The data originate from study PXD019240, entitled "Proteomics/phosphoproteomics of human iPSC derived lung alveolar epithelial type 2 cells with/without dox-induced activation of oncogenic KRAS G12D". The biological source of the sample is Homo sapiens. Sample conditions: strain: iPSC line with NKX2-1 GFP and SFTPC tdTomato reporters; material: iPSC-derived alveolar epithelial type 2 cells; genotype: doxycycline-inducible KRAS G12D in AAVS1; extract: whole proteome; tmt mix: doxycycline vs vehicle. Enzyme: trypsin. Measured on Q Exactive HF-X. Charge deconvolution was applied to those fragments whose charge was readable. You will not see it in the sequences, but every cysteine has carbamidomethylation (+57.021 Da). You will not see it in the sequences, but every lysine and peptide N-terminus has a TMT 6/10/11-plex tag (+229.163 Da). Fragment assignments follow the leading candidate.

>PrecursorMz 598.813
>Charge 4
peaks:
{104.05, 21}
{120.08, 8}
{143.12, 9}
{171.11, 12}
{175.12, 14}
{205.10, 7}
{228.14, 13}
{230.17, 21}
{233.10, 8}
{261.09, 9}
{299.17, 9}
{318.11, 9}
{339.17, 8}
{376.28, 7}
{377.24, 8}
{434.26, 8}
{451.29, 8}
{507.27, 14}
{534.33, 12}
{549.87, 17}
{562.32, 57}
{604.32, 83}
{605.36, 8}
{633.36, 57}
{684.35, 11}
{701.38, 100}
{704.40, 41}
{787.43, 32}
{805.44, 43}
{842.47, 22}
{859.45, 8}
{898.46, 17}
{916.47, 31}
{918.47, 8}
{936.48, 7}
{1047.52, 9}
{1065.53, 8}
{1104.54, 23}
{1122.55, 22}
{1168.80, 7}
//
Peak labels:
ion	m/z
immonium M	104.05
immonium F	120.08
int GI-CO	143.12
int GI	171.11
y1	175.12
int TM-CO	205.10
int GIG	228.14
intact tag	230.17
int TM	233.10
int ME	261.09
int GIGA	299.17
int MEG	318.11
b1	377.24
b2	434.26
y4	507.27
a3	534.33
b3	562.32
y5	604.32
a4	605.36
b4	633.36
y6-NH3	684.35
y6	701.38
b5	704.40
b6-H2O	787.43
b6	805.44
y8	859.45
y9-H2O	898.46
y9	916.47
b7-H2O	918.47
b7	936.48
b8-H2O	1047.52
b8	1065.53
b9-H2O	1104.54
b9	1122.55
Top candidate: FGQAATMEGIGAIGGTPPAFNR
Est. probability: 0.99
Elemental formula: C103[13C]4H167N28[15N]O31S
Monoisotopic mass: 2391.2208 Da
Bonds covered: 15 of 21
Protein: Non-POU domain-containing octamer-binding protein (NONO, Q15233)
Residues: 435-456
Organism: Homo sapiens
Residues the ladder does not order: I10-I13, G15-T16, A19-N21